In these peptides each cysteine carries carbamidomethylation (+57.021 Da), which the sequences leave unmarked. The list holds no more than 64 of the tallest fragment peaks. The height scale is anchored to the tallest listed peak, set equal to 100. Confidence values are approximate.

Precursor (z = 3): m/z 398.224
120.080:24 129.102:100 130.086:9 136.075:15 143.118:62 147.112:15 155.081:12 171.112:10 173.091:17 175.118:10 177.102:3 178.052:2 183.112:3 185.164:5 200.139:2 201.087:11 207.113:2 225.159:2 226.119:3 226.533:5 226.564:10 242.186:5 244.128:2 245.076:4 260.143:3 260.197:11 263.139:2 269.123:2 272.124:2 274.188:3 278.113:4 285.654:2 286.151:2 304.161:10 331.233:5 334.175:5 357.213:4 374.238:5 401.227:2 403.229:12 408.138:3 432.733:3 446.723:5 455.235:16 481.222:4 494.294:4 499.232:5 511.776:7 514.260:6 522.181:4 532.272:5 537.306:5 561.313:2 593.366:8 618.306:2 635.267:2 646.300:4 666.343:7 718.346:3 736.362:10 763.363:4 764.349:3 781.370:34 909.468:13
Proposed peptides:
1. AVLKDEYNLK, probability 99%
Chemical formula: C54H89N13O17 | Theoretical neutral mass: 1191.6499 Da | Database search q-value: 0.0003 | From protein: Phosphate butyryltransferase (CBS1_01035, A0ABX5QPS2) | Neutral mass: 1191.650 Da
Peak identities: y(1) = 147.112, y(2) = 260.197, y(3) = 374.238, y(4) = 537.306, y(5) = 666.343, y(6) = 781.370, y(7) = 909.468, y(7)^2 = 455.235, y(8)^2 = 511.776, y(9)^2 = 561.313, b(2) = 171.112, y(1)-H2O = 129.102, y(1)-NH3 = 130.086, y(2)-H2O = 242.186, y(3)-NH3 = 357.213, y(6)-H2O = 763.363, y(6)-NH3 = 764.349, y(7)-NH3^2 = 446.723, a(2) = 143.118, internal-KD = 244.128, internal-DE = 245.076, internal-YN = 278.113, internal-DEY = 408.138, internal-DEYN = 522.181, immonium Y = 136.075

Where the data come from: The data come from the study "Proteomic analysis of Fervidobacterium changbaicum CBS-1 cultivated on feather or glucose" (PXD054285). The sample was sourced from Fervidobacterium changbaicum. The sample: strain: CBS-1; genome: CP026721. Digestion protease: trypsin. Tandem mass spectra were obtained on Orbitrap Exploris 480.